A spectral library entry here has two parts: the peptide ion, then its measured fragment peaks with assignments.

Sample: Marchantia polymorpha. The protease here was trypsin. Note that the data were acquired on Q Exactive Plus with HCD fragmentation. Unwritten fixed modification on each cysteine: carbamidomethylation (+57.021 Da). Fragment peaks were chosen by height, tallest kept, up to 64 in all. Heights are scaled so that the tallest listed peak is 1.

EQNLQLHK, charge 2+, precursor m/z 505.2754
mz=100.076 int=0.13
mz=101.071 int=1.00 [Q immonium]
mz=102.055 int=0.37 [a1]
mz=110.071 int=0.30 [H immonium]
mz=115.086 int=0.13
mz=128.071 int=0.16
mz=128.082 int=0.18
mz=129.066 int=0.48
mz=129.102 int=0.95 [y1-H2O]
mz=130.086 int=0.42 [y1-NH3]
mz=131.081 int=0.12
mz=136.076 int=0.21
mz=143.118 int=0.58
mz=146.092 int=0.19
mz=147.076 int=0.15
mz=147.113 int=0.65 [y1]
mz=149.045 int=0.11
mz=155.081 int=0.12
mz=159.076 int=0.58
mz=167.055 int=0.39
mz=174.055 int=0.16
mz=175.119 int=0.40
mz=176.103 int=0.11
mz=186.087 int=0.27
mz=191.081 int=0.20
mz=200.139 int=0.15
mz=202.050 int=0.21
mz=240.097 int=0.55 [b2-H2O]
mz=258.107 int=0.15 [b2]
mz=266.160 int=0.19 [y2-H2O]
mz=268.129 int=0.14
mz=269.124 int=0.12
mz=284.170 int=0.51 [y2]
mz=287.134 int=0.76
mz=299.061 int=0.30
mz=300.060 int=0.18
mz=301.059 int=0.52
mz=337.113 int=0.13
mz=344.975 int=0.11
mz=354.140 int=0.64 [b3-H2O]
mz=357.677 int=0.13
mz=359.028 int=0.14
mz=387.127 int=0.13
mz=397.255 int=0.31 [y3]
mz=406.158 int=0.18
mz=417.032 int=0.19
mz=418.994 int=0.49
mz=431.749 int=0.14
mz=439.229 int=0.14
mz=467.224 int=0.17 [b4-H2O]
mz=474.059 int=0.11
mz=487.757 int=0.15
mz=488.248 int=0.11
mz=496.274 int=0.55 [precursor-H2O++]
mz=496.768 int=0.19 [precursor-NH3++]
mz=508.289 int=0.19 [y4-NH3]
mz=525.312 int=0.23 [y4]
mz=577.270 int=0.12
mz=638.389 int=0.20 [y5]
mz=709.337 int=0.12
mz=714.347 int=0.19
mz=752.446 int=0.47 [y6]
mz=844.372 int=0.11
mz=905.359 int=0.12
Match probability: 0.99

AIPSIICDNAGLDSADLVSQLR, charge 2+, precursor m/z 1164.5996
mz=119.171 int=0.05
mz=119.226 int=0.04
mz=141.519 int=0.04
mz=157.133 int=0.10 [a2]
mz=167.081 int=0.11 [internal-PS-H2O]
mz=175.118 int=0.18 [y1]
mz=185.091 int=0.21 [internal-PS]
mz=185.128 int=0.06 [b2]
mz=252.170 int=0.05
mz=270.180 int=0.07
mz=274.121 int=0.04 [internal-IC]
mz=280.164 int=0.39 [internal-IPS-H2O]
mz=282.179 int=0.05 [b3]
mz=288.203 int=0.12 [y2]
mz=298.175 int=0.42 [internal-IPS]
mz=351.200 int=0.10 [b4-H2O]
mz=369.211 int=0.11 [b4]
mz=383.263 int=0.17
mz=390.105 int=0.04 [internal-CDN]
mz=410.273 int=0.03
mz=411.258 int=0.25 [internal-IPSI]
mz=416.260 int=0.09 [y3]
mz=436.292 int=0.03
mz=454.302 int=0.04 [a5]
mz=461.141 int=0.05 [internal-CDNA]
mz=464.285 int=0.24 [b5-H2O]
mz=482.296 int=0.18 [b5]
mz=503.291 int=0.56 [y4]
mz=526.249 int=0.05
mz=571.287 int=0.09 [internal-PSIIC]
mz=595.379 int=0.08 [b6]
mz=602.356 int=0.15 [y5]
mz=686.315 int=0.20 [internal-PSIICD]
mz=715.443 int=0.23 [y6]
mz=783.327 int=0.04
mz=800.348 int=0.04
mz=830.469 int=0.15 [y7]
mz=843.412 int=0.04
mz=853.379 int=0.04
mz=854.360 int=0.05
mz=871.398 int=0.12
mz=901.503 int=0.12 [y8]
mz=988.538 int=0.32 [y9]
mz=989.527 int=0.08
mz=1041.485 int=0.03
mz=1042.534 int=0.10
mz=1055.509 int=0.05 [b10]
mz=1063.526 int=0.14 [y20-H2O++]
mz=1072.533 int=1.00 [y20++]
mz=1103.564 int=0.37 [y10]
mz=1156.525 int=0.10
mz=1216.652 int=0.13 [y11]
mz=1273.671 int=0.55 [y12]
mz=1344.707 int=0.26 [y13]
mz=1345.694 int=0.08
mz=1429.596 int=0.06
mz=1458.749 int=0.26 [y14]
mz=1573.775 int=0.24 [y15]
mz=1641.734 int=0.03
mz=1673.770 int=0.04
mz=1674.797 int=0.06
mz=1716.744 int=0.07
mz=1733.805 int=0.47 [y16]
mz=1846.895 int=0.25 [y17]
Match probability: 0.99

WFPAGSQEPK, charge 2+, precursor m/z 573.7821
mz=104.053 int=0.03
mz=120.081 int=0.05 [F immonium]
mz=129.102 int=0.10 [y1-H2O]
mz=130.065 int=0.18
mz=130.086 int=0.06 [y1-NH3]
mz=136.075 int=0.06
mz=141.102 int=0.27 [internal-PA-CO]
mz=146.060 int=0.04
mz=147.112 int=0.07 [y1]
mz=159.076 int=0.05
mz=159.091 int=0.12 [W immonium]
mz=169.097 int=0.22 [internal-PA]
mz=169.133 int=0.08
mz=170.059 int=0.10
mz=171.112 int=0.04
mz=175.086 int=0.03
mz=175.119 int=0.11
mz=183.148 int=0.05
mz=187.071 int=0.04
mz=187.086 int=0.04
mz=199.107 int=0.05
mz=201.064 int=0.09
mz=217.081 int=0.03
mz=217.136 int=0.06
mz=226.155 int=0.04 [y2-H2O]
mz=232.111 int=0.06
mz=234.127 int=0.26
mz=244.111 int=0.08
mz=244.165 int=0.20 [y2]
mz=261.138 int=0.12
mz=270.143 int=0.03
mz=275.171 int=0.03
mz=289.133 int=0.49
mz=306.159 int=0.64 [a2]
mz=317.127 int=0.12
mz=334.156 int=0.11 [b2]
mz=355.197 int=0.04 [y3-H2O]
mz=407.207 int=0.70 [y8++]
mz=441.206 int=0.03 [internal-PAGSQ]
mz=475.349 int=0.03
mz=478.759 int=0.11
mz=480.260 int=0.06
mz=480.745 int=0.04 [y9++]
mz=528.786 int=0.03
mz=537.792 int=0.17
mz=542.252 int=0.05
mz=552.241 int=0.03
mz=553.222 int=0.04
mz=564.305 int=0.04
mz=570.249 int=0.25 [internal-PAGSQE]
mz=645.317 int=0.21 [y6]
mz=716.355 int=0.27 [y7]
mz=717.379 int=0.03
mz=718.410 int=0.05
mz=746.375 int=0.09
mz=795.383 int=0.04
mz=813.407 int=1.00 [y8]
mz=859.452 int=0.04
mz=875.473 int=0.03
mz=876.473 int=0.17
mz=956.513 int=0.12
mz=960.472 int=0.05 [y9]
mz=976.518 int=0.06
mz=977.524 int=0.25
Match probability: 0.99